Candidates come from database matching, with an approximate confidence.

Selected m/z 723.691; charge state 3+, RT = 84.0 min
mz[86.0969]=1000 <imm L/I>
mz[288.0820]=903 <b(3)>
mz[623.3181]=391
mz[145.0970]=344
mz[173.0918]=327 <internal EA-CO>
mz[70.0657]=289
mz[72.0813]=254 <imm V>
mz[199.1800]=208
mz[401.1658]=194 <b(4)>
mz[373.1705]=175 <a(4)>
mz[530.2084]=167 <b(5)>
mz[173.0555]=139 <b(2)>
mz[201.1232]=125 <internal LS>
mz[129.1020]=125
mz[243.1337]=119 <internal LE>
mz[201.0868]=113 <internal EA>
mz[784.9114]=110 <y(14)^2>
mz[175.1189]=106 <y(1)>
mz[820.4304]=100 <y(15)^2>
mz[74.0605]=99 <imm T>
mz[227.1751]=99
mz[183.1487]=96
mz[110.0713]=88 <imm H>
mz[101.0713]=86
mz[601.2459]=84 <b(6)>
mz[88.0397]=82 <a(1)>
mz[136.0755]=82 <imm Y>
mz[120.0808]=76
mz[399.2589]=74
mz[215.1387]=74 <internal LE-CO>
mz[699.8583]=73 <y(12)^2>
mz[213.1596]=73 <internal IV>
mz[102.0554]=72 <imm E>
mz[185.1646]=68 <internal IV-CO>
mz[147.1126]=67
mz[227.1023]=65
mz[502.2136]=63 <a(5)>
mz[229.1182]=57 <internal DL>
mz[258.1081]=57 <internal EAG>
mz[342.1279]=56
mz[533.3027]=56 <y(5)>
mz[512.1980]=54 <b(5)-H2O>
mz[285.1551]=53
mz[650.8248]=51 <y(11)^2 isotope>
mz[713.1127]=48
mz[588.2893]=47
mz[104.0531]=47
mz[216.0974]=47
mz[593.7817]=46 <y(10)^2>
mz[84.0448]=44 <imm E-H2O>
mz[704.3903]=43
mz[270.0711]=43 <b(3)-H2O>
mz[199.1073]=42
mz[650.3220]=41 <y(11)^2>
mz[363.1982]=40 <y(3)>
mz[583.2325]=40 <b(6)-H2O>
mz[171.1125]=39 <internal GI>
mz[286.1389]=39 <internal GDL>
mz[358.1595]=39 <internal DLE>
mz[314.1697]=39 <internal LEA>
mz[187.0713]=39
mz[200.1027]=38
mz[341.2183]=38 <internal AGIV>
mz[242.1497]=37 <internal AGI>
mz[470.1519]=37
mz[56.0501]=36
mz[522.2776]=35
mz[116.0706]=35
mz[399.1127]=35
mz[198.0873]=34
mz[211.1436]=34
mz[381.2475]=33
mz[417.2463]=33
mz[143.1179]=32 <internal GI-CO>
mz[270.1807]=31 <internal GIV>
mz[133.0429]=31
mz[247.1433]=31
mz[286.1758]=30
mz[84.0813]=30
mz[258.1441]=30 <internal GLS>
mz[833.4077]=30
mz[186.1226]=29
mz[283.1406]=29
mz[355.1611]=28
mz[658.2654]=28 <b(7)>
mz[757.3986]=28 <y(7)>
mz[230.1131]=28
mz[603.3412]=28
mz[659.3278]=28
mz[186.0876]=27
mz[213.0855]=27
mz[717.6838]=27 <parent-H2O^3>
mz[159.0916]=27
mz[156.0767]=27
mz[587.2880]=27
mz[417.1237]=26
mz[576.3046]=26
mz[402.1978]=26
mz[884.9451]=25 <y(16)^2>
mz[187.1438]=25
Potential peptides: {"DGDLEAGIVIHEYSHGLSTR": 0.99}
Formula: C93H145N27O33 | Intensity explained: 63% | Cleavages seen: 13 of 19 | Taxon: Cryptococcus neoformans | Residues whose order the peaks leave open: D1-G2, H11-Y13, S14-H15, G16-L17, S18-T19

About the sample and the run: The sample under study is from Cryptococcus neoformans VNI. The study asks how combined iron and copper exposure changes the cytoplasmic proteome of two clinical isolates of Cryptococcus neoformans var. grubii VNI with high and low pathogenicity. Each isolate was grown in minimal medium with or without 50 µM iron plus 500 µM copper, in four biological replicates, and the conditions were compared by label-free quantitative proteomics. Cells were broken by bead beating in lysis buffer and the cytoplasmic extract was cleaned on a concentrator gel. Proteins were reduced, alkylated and digested in-gel with trypsin. Label-free nanoLC-MS/MS was run on an EASY-nLC1000 with a Q Exactive HF. Digestion: trypsin. The spectra were recorded on Q Exactive HF.